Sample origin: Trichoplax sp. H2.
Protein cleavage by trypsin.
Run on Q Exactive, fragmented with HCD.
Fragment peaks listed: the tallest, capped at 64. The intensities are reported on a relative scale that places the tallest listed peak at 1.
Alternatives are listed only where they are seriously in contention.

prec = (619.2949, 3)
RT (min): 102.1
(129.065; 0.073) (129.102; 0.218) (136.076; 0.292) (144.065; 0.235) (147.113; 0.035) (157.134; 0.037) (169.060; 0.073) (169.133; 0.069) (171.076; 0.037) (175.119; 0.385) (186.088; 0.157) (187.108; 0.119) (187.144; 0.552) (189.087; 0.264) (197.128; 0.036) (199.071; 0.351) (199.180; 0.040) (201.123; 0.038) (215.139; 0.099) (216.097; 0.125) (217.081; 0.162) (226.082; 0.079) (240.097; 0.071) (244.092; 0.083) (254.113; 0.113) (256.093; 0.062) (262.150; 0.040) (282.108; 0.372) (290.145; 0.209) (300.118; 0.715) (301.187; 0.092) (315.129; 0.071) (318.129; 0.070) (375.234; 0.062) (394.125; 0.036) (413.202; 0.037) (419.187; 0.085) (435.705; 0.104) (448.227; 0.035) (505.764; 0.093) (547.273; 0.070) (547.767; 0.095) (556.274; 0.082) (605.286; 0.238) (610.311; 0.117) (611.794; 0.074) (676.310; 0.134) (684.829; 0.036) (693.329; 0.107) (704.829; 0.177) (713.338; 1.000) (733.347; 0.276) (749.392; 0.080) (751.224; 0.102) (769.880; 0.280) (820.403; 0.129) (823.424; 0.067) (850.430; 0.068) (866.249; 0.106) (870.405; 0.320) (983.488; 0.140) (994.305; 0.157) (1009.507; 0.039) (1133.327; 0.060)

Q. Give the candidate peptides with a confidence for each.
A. DTTIGQEQLHQSVEDR [99%]

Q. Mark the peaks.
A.
mz,ion
175.119,y1
186.088,int. GQ
187.108,int. SV
187.144,int. TI-CO
189.087,a2
197.128,int. TI-H2O
199.071,b2-H2O
215.139,int. TI
216.097,int. QS
217.081,b2
290.145,y2
300.118,b3-H2O
315.129,int. GQE
318.129,b3
413.202,b4-H2O
419.187,y3
435.705,y7++
547.273,y9-H2O++
547.767,y9-NH3++
556.274,y9++
605.286,y5
611.794,y10-H2O++
676.310,y11-NH3++
684.829,y11++
704.829,y12-NH3++
713.338,y12++
733.347,y6
769.880,y13++
820.403,y14++
870.405,y7
983.488,y8

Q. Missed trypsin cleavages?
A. There are none.

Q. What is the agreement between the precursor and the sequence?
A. Using the theoretical m/z of 619.2975, one obtains an error of -4.3 ppm.

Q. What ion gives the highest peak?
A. The signal at m/z 713.338 corresponds to y12++, namely the last 12 residues (GQEQLHQSVEDR), charge 2+.